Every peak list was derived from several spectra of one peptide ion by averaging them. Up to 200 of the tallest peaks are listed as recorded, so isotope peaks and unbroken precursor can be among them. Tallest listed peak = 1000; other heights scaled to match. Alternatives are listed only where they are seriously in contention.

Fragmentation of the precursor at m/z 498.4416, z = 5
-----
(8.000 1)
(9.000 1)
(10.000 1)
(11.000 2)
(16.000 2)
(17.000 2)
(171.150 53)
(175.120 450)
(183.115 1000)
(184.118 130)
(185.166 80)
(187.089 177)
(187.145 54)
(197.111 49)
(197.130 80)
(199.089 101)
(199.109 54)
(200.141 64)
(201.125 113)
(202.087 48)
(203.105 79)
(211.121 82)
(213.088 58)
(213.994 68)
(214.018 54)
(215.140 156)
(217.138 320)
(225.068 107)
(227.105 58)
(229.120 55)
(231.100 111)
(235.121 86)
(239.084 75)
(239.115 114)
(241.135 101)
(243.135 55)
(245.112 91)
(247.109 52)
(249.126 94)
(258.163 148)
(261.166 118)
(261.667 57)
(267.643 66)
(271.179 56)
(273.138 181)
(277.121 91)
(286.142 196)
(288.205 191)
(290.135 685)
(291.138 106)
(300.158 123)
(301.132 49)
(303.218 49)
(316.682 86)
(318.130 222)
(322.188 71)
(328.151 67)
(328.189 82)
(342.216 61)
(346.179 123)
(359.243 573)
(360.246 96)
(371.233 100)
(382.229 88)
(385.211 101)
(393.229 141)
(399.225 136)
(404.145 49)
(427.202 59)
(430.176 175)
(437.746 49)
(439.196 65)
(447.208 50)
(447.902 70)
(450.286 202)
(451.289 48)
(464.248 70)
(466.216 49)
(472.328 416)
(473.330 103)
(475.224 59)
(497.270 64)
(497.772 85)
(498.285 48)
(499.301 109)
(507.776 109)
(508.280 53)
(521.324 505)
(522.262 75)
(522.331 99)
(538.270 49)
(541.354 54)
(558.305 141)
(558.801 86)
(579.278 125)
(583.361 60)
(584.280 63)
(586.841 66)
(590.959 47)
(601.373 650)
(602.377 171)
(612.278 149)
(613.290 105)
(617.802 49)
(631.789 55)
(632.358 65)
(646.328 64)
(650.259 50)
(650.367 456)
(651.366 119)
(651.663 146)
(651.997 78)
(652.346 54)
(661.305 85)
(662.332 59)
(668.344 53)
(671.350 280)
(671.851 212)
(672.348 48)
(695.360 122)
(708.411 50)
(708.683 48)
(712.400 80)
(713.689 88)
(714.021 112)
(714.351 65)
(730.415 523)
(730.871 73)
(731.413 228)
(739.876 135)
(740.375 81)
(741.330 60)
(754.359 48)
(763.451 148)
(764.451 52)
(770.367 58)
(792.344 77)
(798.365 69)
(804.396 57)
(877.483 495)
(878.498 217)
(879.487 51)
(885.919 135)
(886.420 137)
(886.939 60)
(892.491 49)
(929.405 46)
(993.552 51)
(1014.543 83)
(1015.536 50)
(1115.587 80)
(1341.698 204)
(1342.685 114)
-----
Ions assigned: 175.12: y1; 288.21: y2; 359.24: y3; 472.33: y4; 601.37: y5; 730.42: y6; 877.48: y7; 1014.54: y8; 507.78: y8++; 1115.59: y9; 558.31: y9++; 1341.70: y11; 671.35: y11++; 447.90: y11+++; 739.88: y12++; 804.40: y13++; 590.96: y14+++; 271.18: y2-NH3; 342.22: y3-NH3; 583.36: y5-H2O; 712.40: y6-H2O; 730.87: y12-H2O++; 217.14: a2; 328.15: PET internal; 430.18: YEH internal; 612.28: PETHF internal; 741.33: PETHFE internal; 360.25: y3 isotope; 473.33: y4 isotope; 508.28: y8++ isotope; 558.80: y9++ isotope; 602.38: y5 isotope; 613.29: PETHF internal isotope; 671.85: y11++ isotope; 672.35: y11++ 2nd isotope; 731.41: y6 isotope; 740.38: y12++ isotope; 878.50: y7 isotope; 879.49: y7 2nd isotope; 1015.54: y8 isotope; 1342.69: y11 isotope
Hits: {"IMWVM[Carbamidomethyl]YEHPETHFEELALR": "possible, 55%", "[Carbamidomethyl]-IMWVMYEHPETHFEELALR": "unlikely, 25%", "IM[Carbamidomethyl]WVMYEHPETHFEELALR": "unlikely, 15%"}
The fragments leave the site open.

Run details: organism=Escherichia coli. Fragmentation used: HCD.